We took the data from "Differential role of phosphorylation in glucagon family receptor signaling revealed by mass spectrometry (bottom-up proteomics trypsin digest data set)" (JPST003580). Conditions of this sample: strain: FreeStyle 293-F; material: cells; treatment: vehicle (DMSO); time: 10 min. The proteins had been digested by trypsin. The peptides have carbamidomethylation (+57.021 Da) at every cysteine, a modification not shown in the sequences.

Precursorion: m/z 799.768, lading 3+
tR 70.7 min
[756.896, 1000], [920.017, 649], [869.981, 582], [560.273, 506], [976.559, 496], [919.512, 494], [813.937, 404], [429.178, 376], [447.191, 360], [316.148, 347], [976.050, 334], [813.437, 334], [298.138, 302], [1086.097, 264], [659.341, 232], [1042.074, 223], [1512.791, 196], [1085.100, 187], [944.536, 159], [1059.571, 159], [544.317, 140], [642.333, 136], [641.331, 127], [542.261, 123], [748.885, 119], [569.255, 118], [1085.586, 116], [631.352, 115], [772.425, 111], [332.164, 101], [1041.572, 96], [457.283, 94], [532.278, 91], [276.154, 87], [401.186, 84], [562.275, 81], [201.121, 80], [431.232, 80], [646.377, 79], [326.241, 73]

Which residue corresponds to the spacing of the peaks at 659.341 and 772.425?
The spacing comes out at 113.084. That corresponds to leucine or isoleucine (L/I), residue mass 113.084.

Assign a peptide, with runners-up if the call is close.
DLSMIVLLPNEIDGLQKLEEK 99%

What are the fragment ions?
* 201.12 = a2
* 276.15 = y2
* 298.14 = b3-H2O
* 316.15 = b3
* 326.24 = int(IVL)
* 332.16 = int(LSM)
* 429.18 = b4-H2O
* 431.23 = int(SMIV)
* 447.19 = b4
* 457.28 = int(MIVL)
* 532.28 = a5
* 542.26 = b5-H2O
* 560.27 = b5
* 569.26 = int(PNEID)
* 641.33 = b6-H2O
* 646.38 = y5
* 659.34 = b6
* 756.90 = y13++
* 772.43 = b7
* 813.44 = y14++
* 813.94 = y14++ M+1
* 869.98 = y15++
* 919.51 = y16++
* 920.02 = y16++ M+1
* 944.54 = y8
* 976.05 = y17++
* 976.56 = y17++ M+1
* 1041.57 = y18++
* 1042.07 = y18++ M+1
* 1059.57 = y9
* 1085.10 = y19++
* 1512.79 = y13

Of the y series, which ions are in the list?
y2, y5, y8, y9, y13, y14, y15, y16, y17, y18 and y19.

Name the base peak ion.
m/z 756.896 is due to y13++, that is, the last 13 residues (PNEIDGLQKLEEK), charge 2+.

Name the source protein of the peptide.
Serpin B3 (SERPINB3, P29508), residues 240 to 260 (not unique: other genes encoding it, 1).